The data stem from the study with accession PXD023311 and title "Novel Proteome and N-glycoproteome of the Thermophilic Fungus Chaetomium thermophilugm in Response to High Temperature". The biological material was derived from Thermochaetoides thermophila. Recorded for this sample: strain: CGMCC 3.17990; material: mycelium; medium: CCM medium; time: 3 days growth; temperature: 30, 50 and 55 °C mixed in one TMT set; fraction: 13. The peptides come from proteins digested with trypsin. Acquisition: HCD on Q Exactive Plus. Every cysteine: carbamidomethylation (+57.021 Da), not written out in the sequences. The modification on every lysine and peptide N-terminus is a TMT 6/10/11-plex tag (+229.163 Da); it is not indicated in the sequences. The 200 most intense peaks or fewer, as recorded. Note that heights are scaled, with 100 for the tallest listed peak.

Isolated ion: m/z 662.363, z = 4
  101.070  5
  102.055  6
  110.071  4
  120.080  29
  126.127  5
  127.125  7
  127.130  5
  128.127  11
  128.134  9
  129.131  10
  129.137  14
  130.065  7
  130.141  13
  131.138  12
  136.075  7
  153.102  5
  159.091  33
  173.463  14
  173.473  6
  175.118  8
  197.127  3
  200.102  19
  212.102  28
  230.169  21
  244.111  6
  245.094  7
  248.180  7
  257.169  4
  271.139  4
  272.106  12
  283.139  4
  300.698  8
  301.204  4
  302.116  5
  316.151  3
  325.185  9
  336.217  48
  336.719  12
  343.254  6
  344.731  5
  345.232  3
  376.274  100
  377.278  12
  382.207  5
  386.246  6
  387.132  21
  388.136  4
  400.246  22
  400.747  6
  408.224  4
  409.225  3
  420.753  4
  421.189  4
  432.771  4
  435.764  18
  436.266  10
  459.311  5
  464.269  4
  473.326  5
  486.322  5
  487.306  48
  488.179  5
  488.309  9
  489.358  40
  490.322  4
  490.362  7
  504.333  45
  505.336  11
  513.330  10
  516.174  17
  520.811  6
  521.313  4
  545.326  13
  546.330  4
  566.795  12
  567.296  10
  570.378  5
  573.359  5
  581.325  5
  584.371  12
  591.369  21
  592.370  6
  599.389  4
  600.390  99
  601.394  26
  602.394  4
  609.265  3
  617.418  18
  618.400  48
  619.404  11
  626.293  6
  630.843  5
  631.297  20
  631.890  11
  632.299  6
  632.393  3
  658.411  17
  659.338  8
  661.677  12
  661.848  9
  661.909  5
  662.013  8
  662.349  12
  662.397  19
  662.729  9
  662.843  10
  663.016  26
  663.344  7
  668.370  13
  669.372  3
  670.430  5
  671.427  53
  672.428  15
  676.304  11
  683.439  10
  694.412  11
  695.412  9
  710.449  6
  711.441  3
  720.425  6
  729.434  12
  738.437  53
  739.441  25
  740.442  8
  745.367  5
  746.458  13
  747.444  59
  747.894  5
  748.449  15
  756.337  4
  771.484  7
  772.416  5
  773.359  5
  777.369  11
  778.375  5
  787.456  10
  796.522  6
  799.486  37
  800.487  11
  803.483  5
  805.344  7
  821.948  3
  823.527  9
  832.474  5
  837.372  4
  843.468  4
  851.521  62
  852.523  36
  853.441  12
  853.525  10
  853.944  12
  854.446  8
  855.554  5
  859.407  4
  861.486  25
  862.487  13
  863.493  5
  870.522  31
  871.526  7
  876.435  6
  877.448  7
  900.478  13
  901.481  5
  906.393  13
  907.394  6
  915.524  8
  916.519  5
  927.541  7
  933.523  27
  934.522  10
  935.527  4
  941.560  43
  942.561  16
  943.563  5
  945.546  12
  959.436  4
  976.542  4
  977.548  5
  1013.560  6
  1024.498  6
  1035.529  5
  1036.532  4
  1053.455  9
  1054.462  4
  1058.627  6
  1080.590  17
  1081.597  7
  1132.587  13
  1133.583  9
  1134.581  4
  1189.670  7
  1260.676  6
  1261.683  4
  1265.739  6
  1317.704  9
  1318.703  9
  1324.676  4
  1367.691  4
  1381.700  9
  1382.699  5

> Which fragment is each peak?
immonium Q at 101.070 | immonium E at 102.055 | immonium F at 120.080 | reporter at 126.127 | reporter at 127.125 | reporter at 127.130 | reporter at 128.127 | reporter at 128.134 | reporter at 129.131 | reporter at 129.137 | reporter at 130.141 | reporter at 131.138 | immonium W at 159.091 | internal AQ at 200.102 | internal PN at 212.102 | tag ion at 230.169 | internal PM(+15.99) at 245.094 | internal AQA at 271.139 | internal APN at 283.139 | y3-H2O++ at 300.698 | internal GPM(+15.99) at 302.116 | internal PNI at 325.185 | y1 at 376.274 | y1 isotope at 377.278 | internal PNIG at 382.207 | a3 at 459.311 | b3 at 487.306 | b3 isotope at 488.309 | y2 at 489.358 | y2 isotope at 490.362 | b4 at 600.390 | b4 isotope at 601.394 | b4 2nd isotope at 602.394 | y3 at 618.400 | y3 isotope at 619.404 | internal PNIGPM(+15.99) at 626.293 | b5 at 671.427 | b5 isotope at 672.428 | y4-H2O at 729.434 | y4 at 747.444 | y10++ at 747.894 | y4 isotope at 748.449 | b6 at 799.486 | b6 isotope at 800.487 | y12++ at 853.441 | y12++ isotope at 853.944 | y12++ 2nd isotope at 854.446 | b7 at 870.522 | b7 isotope at 871.526 | y5 at 933.523 | y5 isotope at 934.522 | y5 2nd isotope at 935.527 | b8 at 941.560 | b8 isotope at 942.561 | b8 2nd isotope at 943.563 | y6 at 1080.590 | y6 isotope at 1081.597 | y8-CH4SO at 1260.676 | y8-CH4SO isotope at 1261.683 | b11 at 1265.739 | y9-CH4SO at 1317.704 | y9-CH4SO isotope at 1318.703 | y8 at 1324.676 | y9 at 1381.700 | y9 isotope at 1382.699

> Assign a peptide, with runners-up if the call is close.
{"SGILAQAAPNIGPM(+15.99)FWEEIK": "99%"}

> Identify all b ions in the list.
b3, b4, b5, b6, b7, b8 and b11.

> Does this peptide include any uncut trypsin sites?
Count: 0.

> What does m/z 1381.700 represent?
m/z 1381.700: y9, the last 9 residues (GPMFWEEIK), charge 1+.

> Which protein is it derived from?
Cellobiose dehydrogenase-like protein (CTHT_0022390, G0S434, Chaetomium thermophilum), residues 591 to 610.